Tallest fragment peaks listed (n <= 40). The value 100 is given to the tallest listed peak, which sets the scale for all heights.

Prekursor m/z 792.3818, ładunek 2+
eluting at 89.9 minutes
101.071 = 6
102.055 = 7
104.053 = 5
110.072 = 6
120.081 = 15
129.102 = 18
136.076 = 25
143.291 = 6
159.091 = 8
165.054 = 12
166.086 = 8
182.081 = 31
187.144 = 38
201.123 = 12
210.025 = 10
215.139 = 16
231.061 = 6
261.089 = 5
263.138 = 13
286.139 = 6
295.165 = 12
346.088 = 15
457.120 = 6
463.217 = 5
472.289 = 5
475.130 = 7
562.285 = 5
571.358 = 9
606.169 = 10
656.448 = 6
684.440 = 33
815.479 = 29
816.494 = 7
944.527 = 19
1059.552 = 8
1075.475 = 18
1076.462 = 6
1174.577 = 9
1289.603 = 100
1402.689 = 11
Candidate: TITRVLMEDDDLY
Match confidence: firm
Mods: none; Formula: C68H110N16O25S; Theoretical neutral mass: 1582.7549 Da; Precursor error: -3.7 ppm; Cleavages seen: 10 of 12; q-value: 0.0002; Precursor neutral mass: 1582.749 Da; Order taken from the database: T1-I2, T3-R4
What each peak is:
* 102.055 = imm. E
* 104.053 = imm. M
* 136.076 = imm. Y
* 182.081 = y1
* 187.144 = a2
* 215.139 = b2
* 231.061 = internal-DD
* 261.089 = internal-ME
* 295.165 = y2
* 346.088 = internal-DDD
* 472.289 = b4
* 475.130 = internal-EDDD
* 571.358 = b5
* 656.448 = a6
* 684.440 = b6
* 815.479 = b7
* 944.527 = b8
* 1059.552 = b9
* 1174.577 = b10
* 1289.603 = b11
* 1402.689 = b12

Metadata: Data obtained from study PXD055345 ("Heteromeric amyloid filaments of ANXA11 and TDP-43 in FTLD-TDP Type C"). Material from Homo sapiens was analysed. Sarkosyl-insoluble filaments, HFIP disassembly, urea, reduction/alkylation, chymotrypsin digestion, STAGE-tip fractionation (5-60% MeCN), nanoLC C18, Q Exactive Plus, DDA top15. Recorded for this sample: material: prefrontal cortex, sarkosyl-insoluble filament extract; clinical group: FTLD-TDP type C; extract: sarkosyl-insoluble, chymotrypsin digest; fraction: 2. The digest was prepared with chymotrypsin. Recorded with HCD fragmentation (instrument: Q Exactive Plus).